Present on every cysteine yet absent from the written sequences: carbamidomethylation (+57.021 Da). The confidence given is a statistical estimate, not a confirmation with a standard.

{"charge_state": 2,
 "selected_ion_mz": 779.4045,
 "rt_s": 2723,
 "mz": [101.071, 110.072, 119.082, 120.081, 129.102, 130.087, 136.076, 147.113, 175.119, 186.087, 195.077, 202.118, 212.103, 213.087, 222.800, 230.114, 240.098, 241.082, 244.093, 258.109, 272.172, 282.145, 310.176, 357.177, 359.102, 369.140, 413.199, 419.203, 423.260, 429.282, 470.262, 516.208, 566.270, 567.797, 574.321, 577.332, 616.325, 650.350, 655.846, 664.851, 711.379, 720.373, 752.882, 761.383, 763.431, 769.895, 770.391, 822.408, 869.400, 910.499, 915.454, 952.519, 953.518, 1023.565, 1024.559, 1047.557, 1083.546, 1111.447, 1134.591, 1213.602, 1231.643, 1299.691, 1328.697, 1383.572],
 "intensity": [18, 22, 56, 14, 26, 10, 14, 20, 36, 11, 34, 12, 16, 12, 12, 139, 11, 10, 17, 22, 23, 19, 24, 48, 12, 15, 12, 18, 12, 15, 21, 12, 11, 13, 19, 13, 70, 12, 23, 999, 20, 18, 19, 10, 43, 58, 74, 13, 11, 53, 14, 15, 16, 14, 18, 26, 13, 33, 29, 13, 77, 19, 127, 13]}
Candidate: TQPPSHFSVSTITR
Certainty: 99%
Molecular formula: C68H108N20O22 | Calculated mass: 1556.7947 Da | Mass error: -0.2 ppm | Intensity explained: 68% | Measured neutral mass: 1556.794 Da | Residues the ladder does not order: T1-Q2, S8-V9, S10-T13
Peak identities: 101.071 (Q immonium), 110.072 (H immonium), 120.081 (F immonium), 175.119 (y(1)), 202.118 (a(2)), 212.103 (b(2)-H2O), 213.087 (b(2)-NH3), 230.114 (b(2)), 282.145 (internal PPS), 419.203 (internal PPSH), 566.270 (internal PPSHF), 567.797 (y(10)^2), 577.332 (y(5)), 616.325 (y(11)^2), 655.846 (y(12)-H2O^2), 664.851 (y(12)^2), 720.373 (y(13)-NH3^2), 763.431 (y(7)), 910.499 (y(8)), 1047.557 (y(9)), 1134.591 (y(10)), 1231.643 (y(11)), 1328.697 (y(12))
Likely interfering peptide: QEAGFALQHGLQEK/2 at m/z 778.40, with 147.113 (y(1)), 258.109 (b(2)), 574.321 (y(5)), 711.379 (y(6)), 952.519 (y(8)), 1023.565 (y(9))

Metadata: The analysed material came from Homo sapiens. Sample conditions: material: bladder tissue; method: LC-MS/MS, Q Exactive HF. Fragmentation type: HCD.